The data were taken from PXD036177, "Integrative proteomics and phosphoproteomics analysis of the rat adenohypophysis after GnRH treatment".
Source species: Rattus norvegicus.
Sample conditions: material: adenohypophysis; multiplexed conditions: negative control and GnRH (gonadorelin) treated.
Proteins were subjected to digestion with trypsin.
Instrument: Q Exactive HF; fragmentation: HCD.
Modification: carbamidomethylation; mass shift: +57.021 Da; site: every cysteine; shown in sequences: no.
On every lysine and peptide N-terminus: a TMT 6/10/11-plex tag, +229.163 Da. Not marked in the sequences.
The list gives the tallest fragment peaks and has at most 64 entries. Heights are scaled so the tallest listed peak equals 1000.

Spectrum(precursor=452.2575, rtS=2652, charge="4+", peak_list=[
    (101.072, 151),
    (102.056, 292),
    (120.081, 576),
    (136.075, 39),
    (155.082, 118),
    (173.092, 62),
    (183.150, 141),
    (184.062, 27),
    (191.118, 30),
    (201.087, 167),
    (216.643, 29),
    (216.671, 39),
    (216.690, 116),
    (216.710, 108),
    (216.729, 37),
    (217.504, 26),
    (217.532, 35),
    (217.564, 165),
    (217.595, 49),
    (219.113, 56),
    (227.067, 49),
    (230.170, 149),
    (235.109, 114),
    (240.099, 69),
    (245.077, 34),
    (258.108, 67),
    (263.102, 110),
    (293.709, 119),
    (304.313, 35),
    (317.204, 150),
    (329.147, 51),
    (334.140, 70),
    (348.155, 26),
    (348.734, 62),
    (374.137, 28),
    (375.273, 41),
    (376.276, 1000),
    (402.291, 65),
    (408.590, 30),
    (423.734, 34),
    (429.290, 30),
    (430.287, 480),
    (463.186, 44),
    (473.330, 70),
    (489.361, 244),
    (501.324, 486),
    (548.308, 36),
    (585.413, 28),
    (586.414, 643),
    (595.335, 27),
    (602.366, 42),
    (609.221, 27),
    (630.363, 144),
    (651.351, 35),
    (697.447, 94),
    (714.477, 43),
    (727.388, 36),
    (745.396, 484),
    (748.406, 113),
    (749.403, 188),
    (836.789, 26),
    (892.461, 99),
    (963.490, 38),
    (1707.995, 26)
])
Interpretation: SLAEDFAEQPIK
Confidence in the match: 99%
Modifications: only the fixed ones; Theoretical neutral mass: 1804.9977 Da; Error: +1.8 ppm; Intensity explained: 78%; Cleavages seen: 11 of 11; Source protein: Hypoxia up-regulated protein 1 (Hyou1, Q63617); Neutral mass: 1805.001 Da
Annotated peaks: 376.276 y1, 586.414 y3, 120.081 imm(F), 501.324 b3, 745.396 b5, 430.287 b2, 102.056 imm(E), 489.361 y2, 201.087 internal-AE, 101.072 imm(Q), 317.204 b1, 230.170 cleaved tag, 630.363 b4, 293.709 y3++, 235.109 internal-DF-CO, 263.102 internal-DF, 892.461 b6, 697.447 y4-NH3, 473.330 a3, 334.140 internal-DFA, 240.099 internal-EQ-H2O, 258.108 internal-EQ, 402.291 a2, 173.092 internal-AE-CO, 219.113 internal-FA, 329.147 internal-AEQ, 227.067 internal-ED-H2O, 463.186 internal-AEDF, 714.477 y4, 963.490 b7, 727.388 b5-H2O, 245.077 internal-ED, 191.118 internal-FA-CO, 348.155 internal-FAE